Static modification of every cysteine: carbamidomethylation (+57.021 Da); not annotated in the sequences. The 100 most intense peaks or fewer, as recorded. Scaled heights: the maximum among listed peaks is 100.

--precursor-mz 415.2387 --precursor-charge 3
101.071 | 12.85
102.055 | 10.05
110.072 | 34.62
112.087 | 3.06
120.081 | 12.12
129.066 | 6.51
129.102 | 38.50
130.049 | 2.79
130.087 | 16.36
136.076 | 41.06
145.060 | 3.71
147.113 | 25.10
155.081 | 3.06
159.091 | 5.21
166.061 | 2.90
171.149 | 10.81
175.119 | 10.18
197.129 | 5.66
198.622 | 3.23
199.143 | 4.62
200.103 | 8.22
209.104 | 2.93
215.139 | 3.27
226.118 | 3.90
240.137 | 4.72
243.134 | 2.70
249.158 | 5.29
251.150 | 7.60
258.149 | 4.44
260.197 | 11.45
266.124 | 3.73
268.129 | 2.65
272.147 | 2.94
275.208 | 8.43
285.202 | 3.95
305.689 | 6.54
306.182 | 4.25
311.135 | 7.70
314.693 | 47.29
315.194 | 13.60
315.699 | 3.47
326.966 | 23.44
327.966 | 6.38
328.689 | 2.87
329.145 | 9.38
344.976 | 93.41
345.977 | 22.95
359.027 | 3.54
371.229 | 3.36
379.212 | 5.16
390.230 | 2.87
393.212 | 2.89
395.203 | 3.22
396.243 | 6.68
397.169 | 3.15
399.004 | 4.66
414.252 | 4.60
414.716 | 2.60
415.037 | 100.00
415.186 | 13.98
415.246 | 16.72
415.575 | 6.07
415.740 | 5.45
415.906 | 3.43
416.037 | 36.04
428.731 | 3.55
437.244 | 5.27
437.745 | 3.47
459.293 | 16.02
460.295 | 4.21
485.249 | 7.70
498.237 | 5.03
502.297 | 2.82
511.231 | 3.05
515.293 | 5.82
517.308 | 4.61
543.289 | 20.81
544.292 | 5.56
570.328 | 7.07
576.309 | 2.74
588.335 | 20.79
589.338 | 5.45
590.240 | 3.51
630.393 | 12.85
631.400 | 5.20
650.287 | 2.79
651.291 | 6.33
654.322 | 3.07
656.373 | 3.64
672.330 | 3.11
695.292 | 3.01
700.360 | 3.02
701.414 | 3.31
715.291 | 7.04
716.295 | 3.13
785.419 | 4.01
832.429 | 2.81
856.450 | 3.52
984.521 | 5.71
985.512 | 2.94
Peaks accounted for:
y1-H2O+ 129.10
y1+ 147.11
b4+ 543.29
y5+ 588.34
y1-NH3+ 130.09
y4+ 459.29
immonium Q 101.07
y2+ 260.20
immonium E 102.06
internal-EAQ 329.15
internal-EAQ-H2O 311.14
y5-H2O+ 570.33
b3-H2O+ 396.24
a4+ 515.29
b8+ 984.52
b4+ iso1 544.29
y5+ iso1 589.34
y4+ iso1 460.30
b6+ 785.42
b2+ 285.20
b5+ 656.37
b7++ 428.73
b7+ 856.45
y3-NH3+ 371.23
y6+ 701.41
b3-H2O++ 198.62
immonium R-NH3 112.09
b4++ 272.15
b6++ 393.21
b5++ 328.69
Putative IDs:
1) RKEEIEAQIK (99%)
Elemental formula: C53H94N16O18
Calculated mass: 1242.6932 Da
Bonds covered: 7 of 9
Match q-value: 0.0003
Observed mass: 1242.694 Da
Order not shown by the fragments: R1-K2

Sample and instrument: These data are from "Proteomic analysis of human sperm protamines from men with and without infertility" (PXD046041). Organism of origin: Homo sapiens. Sample conditions: material: sperm; extract: acid-extracted protamines, gel bands of protamine 1 and 2. Protein digestion was performed with trypsin. The peptides were measured on Orbitrap Fusion Lumos.